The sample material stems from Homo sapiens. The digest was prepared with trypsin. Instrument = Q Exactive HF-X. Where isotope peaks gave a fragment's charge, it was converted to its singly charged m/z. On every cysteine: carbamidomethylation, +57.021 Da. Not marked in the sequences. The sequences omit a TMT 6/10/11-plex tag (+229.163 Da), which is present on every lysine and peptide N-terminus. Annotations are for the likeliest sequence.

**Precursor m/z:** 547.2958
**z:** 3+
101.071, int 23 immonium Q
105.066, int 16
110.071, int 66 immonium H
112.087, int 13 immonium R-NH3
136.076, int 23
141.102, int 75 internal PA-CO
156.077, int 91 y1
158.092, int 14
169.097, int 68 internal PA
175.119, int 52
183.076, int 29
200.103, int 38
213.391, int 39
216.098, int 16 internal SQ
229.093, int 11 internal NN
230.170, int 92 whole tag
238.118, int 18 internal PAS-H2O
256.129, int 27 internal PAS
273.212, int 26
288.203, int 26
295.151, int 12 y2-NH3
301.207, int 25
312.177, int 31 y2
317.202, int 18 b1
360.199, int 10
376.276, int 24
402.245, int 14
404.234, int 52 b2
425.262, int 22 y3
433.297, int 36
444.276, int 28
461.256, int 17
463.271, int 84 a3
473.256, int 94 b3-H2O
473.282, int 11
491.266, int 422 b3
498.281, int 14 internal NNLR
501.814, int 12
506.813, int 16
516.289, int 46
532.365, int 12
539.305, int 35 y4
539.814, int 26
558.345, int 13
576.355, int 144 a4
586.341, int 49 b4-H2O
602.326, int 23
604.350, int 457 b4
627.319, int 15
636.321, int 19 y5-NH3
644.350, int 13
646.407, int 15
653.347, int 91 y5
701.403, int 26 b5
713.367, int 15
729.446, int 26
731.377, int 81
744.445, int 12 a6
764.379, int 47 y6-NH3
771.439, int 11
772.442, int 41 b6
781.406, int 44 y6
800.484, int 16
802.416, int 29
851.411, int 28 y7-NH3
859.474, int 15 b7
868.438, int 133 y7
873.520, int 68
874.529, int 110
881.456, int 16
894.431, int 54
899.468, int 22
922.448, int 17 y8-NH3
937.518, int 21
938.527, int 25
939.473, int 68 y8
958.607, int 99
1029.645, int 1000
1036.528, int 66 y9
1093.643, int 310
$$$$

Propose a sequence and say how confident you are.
{"SSSLPASQNNLRH": 0.99}

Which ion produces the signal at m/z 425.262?
The ion at m/z 425.262 is y3, corresponding to the last 3 residues (LRH), charge 1+.

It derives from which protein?
ADP-ribosylation factor-like protein 2-binding protein (ARL2BP, Q9Y2Y0), residues 151 to 163.